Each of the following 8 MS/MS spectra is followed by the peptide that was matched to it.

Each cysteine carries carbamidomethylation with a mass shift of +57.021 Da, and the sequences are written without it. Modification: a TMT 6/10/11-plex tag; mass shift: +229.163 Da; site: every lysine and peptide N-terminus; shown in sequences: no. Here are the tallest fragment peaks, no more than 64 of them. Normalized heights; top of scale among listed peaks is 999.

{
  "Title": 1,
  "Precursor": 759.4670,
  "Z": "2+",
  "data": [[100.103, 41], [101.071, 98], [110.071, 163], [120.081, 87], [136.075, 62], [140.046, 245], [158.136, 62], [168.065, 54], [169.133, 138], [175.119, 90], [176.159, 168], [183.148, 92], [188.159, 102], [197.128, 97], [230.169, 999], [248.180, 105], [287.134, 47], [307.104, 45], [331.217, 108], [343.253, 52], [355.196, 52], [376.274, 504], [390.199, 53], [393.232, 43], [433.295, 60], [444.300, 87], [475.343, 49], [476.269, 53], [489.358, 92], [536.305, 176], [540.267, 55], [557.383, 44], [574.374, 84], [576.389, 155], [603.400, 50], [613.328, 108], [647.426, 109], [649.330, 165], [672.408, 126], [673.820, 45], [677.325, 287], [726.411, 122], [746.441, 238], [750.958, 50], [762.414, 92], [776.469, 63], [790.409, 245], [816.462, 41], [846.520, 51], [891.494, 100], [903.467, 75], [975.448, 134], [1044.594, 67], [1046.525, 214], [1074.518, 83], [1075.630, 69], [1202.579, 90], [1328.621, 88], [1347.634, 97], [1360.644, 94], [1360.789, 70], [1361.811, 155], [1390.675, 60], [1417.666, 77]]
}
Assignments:
tag ion: 230.169
y1: 376.274
b4: 672.408
b1: 331.217
imm Q: 101.071
b2: 444.300
y6: 846.520
y3: 603.400
prec-NH3++: 750.958
y2: 475.343
b3: 557.383
b6: 816.462
Proposed peptide: TLLDSGVQVK - highly likely, 90%

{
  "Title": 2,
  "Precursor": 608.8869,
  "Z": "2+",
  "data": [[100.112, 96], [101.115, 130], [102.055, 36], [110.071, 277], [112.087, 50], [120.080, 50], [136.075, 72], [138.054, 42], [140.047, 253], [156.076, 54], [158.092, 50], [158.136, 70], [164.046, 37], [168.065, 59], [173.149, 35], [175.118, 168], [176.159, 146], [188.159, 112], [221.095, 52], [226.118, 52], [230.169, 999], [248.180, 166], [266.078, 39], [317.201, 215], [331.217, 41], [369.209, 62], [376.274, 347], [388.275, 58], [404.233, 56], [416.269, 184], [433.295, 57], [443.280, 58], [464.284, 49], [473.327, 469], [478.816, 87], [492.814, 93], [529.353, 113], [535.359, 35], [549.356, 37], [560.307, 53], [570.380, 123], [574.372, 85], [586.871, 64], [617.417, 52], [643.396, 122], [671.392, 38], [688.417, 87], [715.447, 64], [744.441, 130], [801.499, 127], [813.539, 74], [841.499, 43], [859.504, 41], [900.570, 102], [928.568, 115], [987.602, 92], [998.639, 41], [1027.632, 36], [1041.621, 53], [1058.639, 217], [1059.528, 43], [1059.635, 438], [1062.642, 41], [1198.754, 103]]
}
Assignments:
tag ion: 230.169
y2: 473.327
y1: 376.274
b1: 317.201
b2: 416.269
b5: 744.441
y5: 801.499
b4: 643.396
b3: 529.353
y6: 900.570
y4: 688.417
y3: 574.372
a2: 388.275
b6: 841.499
y4-NH3: 671.392
Proposed peptide: SVINTPK - almost certain, 99%

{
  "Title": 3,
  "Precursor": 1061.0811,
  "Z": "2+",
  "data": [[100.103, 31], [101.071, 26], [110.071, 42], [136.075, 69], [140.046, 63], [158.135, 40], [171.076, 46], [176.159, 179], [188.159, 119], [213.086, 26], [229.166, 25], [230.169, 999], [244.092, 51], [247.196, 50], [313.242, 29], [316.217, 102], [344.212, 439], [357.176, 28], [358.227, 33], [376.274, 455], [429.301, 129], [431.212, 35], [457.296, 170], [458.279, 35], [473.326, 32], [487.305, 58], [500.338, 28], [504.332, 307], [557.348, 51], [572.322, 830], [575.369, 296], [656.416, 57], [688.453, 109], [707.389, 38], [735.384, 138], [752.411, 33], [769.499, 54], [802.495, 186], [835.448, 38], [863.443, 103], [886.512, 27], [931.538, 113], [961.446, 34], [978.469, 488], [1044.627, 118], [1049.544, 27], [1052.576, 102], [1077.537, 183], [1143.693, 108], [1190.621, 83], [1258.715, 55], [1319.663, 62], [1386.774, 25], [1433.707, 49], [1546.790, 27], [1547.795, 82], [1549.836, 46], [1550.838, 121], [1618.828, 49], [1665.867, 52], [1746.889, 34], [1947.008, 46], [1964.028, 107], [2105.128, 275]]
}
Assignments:
tag ion: 230.169
b3: 572.322
b6: 978.469
y1: 376.274
b1: 344.212
y2: 504.332
y3: 575.369
y5: 802.495
b7: 1077.537
b2: 457.296
b4: 735.384
a2: 429.301
y7: 1044.627
y6: 931.538
y4: 688.453
y8: 1143.693
b5: 863.443
a1: 316.217
prec-NH3++: 1052.576
b8: 1190.621
imm Y: 136.075
b9: 1319.663
y2-NH3: 487.305
y9: 1258.715
internal-QD: 244.092
b10: 1433.707
y11: 1549.836
a5: 835.448
a4: 707.389
b6-NH3: 961.446
internal-LEN: 357.176
b11: 1546.790
a7: 1049.544
imm Q: 101.071
y10: 1386.774
Proposed peptide: NLDYQDVLENLAQK - almost certain, 99%

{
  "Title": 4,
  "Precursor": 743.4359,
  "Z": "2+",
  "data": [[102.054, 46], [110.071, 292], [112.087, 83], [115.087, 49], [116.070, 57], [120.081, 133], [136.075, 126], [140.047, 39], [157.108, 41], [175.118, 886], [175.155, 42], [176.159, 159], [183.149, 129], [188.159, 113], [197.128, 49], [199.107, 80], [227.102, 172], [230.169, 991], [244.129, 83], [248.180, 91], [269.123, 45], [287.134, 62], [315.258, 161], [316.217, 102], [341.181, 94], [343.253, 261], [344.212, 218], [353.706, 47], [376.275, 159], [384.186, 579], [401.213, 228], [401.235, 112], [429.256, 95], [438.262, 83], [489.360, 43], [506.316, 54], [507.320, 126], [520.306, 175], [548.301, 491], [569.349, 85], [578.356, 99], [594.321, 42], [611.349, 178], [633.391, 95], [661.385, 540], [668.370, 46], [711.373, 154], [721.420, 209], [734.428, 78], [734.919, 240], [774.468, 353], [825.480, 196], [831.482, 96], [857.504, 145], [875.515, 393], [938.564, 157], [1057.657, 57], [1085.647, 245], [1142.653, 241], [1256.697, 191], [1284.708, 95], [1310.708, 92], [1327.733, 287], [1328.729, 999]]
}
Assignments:
tag ion: 230.169
y1: 175.118
y3-NH3: 384.186
b4: 661.385
b3: 548.301
b6: 875.515
b5: 774.468
b8: 1085.647
y10: 1142.653
prec-NH3++: 734.919
y3: 401.213
b1: 344.212
y7: 825.480
y5: 611.349
a3: 520.306
internal-PE: 227.102
y8: 938.564
b6-H2O: 857.504
imm F: 120.081
b2: 401.235
a1: 316.217
a4: 633.391
imm R-NH3: 112.087
internal-TP: 199.107
prec-H2O++: 734.428
y2-NH3: 287.134
a8: 1057.657
imm E: 102.054
y5-NH3: 594.321
y1-H2O: 157.108
Proposed peptide: NGFIITPIPER - almost certain, 99%

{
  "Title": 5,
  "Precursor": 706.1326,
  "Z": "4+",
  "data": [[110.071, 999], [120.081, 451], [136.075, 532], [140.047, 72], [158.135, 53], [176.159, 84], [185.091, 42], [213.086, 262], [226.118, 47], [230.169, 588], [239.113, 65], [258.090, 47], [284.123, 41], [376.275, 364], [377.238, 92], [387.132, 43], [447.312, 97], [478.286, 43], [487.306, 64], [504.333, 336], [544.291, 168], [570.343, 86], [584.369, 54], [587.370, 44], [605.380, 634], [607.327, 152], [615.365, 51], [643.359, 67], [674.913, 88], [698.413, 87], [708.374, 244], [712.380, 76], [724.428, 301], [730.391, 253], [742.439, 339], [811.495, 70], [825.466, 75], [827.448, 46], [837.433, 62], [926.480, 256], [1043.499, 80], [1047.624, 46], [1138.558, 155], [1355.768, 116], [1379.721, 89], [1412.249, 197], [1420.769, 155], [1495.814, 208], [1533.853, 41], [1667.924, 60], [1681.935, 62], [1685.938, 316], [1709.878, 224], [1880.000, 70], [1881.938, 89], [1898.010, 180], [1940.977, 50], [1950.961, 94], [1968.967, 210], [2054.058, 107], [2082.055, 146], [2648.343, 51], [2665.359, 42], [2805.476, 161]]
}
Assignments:
imm H: 110.071
tag ion: 230.169
imm Y: 136.075
y1: 376.275
b6: 730.391
b4: 544.291
y10-CH4SO: 1355.768
y2: 447.312
y4: 698.413
b6-H2O: 712.380
b7-H2O: 825.466
y5: 811.495
b5: 643.359
y3: 584.369
a5: 615.365
y7: 1047.624
internal-APD: 284.123
Proposed peptide: AGADVSIYAPDIPQM(ox)HVINHAK - highly likely, 90%

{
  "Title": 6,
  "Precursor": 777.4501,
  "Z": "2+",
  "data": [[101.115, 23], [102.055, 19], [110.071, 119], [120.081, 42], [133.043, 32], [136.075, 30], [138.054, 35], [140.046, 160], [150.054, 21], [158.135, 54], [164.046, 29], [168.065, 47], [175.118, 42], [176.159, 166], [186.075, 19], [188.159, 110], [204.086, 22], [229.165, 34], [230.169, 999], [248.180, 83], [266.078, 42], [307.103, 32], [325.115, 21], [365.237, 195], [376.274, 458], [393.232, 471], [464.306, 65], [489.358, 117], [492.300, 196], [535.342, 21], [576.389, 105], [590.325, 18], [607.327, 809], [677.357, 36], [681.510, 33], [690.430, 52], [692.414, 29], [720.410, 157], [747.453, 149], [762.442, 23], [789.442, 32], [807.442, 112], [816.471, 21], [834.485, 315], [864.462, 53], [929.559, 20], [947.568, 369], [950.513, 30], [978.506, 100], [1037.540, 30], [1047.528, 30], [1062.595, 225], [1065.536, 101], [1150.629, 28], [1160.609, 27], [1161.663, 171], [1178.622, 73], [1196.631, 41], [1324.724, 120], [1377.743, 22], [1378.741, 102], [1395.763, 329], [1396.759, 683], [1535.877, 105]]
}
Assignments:
tag ion: 230.169
b3: 607.327
b1: 393.232
y1: 376.274
y7: 947.568
y6: 834.485
y8: 1062.595
b2: 492.300
a1: 365.237
y9: 1161.663
b4: 720.410
y5: 747.453
y2: 489.358
b5: 807.442
y3: 576.389
b8: 1065.536
b7: 978.506
b9: 1178.622
a2: 464.306
b6: 864.462
y4: 690.430
a8: 1037.540
a7: 950.513
b8-H2O: 1047.528
imm Y: 136.075
a4: 692.414
a9: 1150.629
b9-H2O: 1160.609
y6-H2O: 816.471
y7-H2O: 929.559
Proposed peptide: YVDISGNSLK - almost certain, 99%

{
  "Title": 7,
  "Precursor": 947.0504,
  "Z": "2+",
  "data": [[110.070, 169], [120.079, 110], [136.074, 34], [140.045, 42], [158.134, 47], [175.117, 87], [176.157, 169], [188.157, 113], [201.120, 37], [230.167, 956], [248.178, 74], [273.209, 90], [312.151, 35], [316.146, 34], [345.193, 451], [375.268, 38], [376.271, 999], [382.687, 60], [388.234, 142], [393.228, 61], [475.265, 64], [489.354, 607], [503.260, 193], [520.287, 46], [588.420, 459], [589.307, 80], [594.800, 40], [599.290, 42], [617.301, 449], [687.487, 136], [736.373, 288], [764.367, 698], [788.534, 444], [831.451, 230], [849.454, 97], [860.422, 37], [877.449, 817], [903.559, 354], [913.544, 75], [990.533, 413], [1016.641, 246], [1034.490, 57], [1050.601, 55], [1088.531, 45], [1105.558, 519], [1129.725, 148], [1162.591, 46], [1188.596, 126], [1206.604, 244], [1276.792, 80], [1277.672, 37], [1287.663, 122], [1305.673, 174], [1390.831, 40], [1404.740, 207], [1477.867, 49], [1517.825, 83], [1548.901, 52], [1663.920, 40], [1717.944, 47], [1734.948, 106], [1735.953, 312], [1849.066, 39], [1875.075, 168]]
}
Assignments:
y1: 376.271
tag ion: 230.167
b6: 877.449
b5: 764.367
y2: 489.354
b8: 1105.558
y3: 588.420
b1: 345.193
b4: 617.301
y5: 788.534
b7: 990.533
y6: 903.559
a5: 736.373
y7: 1016.641
b9: 1206.604
b11: 1404.740
b3: 503.260
b10: 1305.673
y8: 1129.725
a2: 388.234
y4: 687.487
b9-H2O: 1188.596
b10-H2O: 1287.663
imm F: 120.079
a6: 849.454
b12: 1517.825
a4: 589.307
y9: 1276.792
a3: 475.265
y12: 1548.901
y11: 1477.867
b8-NH3: 1088.531
b4-H2O: 599.290
y10: 1390.831
internal-TV: 201.120
a10: 1277.672
b6-NH3: 860.422
internal-DTV: 316.146
Proposed peptide: DASNFLIDTVVIK - almost certain, 99%

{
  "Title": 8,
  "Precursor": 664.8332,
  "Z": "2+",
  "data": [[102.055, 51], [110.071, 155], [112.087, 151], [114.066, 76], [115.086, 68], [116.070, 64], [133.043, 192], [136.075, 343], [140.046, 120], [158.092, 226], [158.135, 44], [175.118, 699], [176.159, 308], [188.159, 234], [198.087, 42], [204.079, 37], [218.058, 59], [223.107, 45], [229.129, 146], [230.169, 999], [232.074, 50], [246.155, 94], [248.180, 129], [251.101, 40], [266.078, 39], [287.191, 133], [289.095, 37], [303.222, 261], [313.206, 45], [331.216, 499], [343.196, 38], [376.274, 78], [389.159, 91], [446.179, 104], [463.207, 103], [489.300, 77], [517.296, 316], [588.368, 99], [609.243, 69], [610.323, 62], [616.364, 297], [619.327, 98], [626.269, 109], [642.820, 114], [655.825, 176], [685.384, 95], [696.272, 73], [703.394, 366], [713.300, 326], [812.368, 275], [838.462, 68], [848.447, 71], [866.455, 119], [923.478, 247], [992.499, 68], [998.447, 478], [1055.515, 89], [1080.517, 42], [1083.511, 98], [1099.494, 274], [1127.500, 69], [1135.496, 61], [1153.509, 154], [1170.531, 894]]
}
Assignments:
tag ion: 230.169
y1: 175.118
b1: 331.216
y8: 998.447
b4: 703.394
imm Y: 136.075
y6: 713.300
b2: 517.296
b3: 616.364
y7: 812.368
a1: 303.222
b6: 923.478
y1-NH3: 158.092
imm C(cam): 133.043
prec-H2O++: 655.825
imm R-NH3: 112.087
y2-NH3: 229.129
b5: 866.455
y5: 626.269
y4-NH3: 446.179
y4: 463.207
a3: 588.368
b7: 1083.511
b4-H2O: 685.384
y2: 246.155
y3-NH3: 389.159
a7: 1055.515
a2: 489.300
y6-NH3: 696.272
b5-H2O: 848.447
y5-NH3: 609.243
a5: 838.462
internal-GC: 218.058
internal-CA: 232.074
internal-SY-CO: 223.107
internal-SY: 251.101
internal-CA-CO: 204.079
internal-GCA: 289.095
Proposed peptide: TWVSYGCAR - almost certain, 99%

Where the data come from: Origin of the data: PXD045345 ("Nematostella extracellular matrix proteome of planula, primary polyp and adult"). This sample is of Nematostella vectensis origin. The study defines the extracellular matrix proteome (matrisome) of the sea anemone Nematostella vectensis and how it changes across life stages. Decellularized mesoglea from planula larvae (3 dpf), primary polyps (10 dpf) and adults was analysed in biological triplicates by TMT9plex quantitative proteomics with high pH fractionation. Cleaved with trypsin. Instrument: Q Exactive.